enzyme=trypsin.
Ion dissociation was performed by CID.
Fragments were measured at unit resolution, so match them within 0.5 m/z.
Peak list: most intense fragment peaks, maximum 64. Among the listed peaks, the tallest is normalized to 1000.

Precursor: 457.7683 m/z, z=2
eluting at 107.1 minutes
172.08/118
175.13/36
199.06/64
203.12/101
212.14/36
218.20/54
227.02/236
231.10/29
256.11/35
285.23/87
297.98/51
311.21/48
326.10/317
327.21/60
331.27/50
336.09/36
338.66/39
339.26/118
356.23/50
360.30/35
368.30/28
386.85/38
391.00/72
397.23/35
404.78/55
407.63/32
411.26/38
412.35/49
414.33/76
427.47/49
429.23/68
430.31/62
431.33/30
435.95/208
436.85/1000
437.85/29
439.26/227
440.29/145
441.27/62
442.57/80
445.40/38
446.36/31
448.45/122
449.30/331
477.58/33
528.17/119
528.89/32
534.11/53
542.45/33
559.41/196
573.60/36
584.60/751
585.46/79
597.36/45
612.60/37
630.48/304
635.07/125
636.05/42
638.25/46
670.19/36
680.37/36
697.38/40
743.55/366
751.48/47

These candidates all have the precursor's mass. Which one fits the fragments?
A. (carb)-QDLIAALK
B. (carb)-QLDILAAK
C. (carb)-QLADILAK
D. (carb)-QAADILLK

C ((carb)-QLADILAK). Matched fragment ions of the b and y series: 4 for A, 6 for B, 10 for C and 4 for D.

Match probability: 0.90
Peak labels:
172.08: b1
218.20: y2
285.23: b2
331.27: y3
339.26: b3-NH3
356.23: b3
559.41: y5
630.48: y6
697.38: b6
743.55: y7
751.48: b7-NH3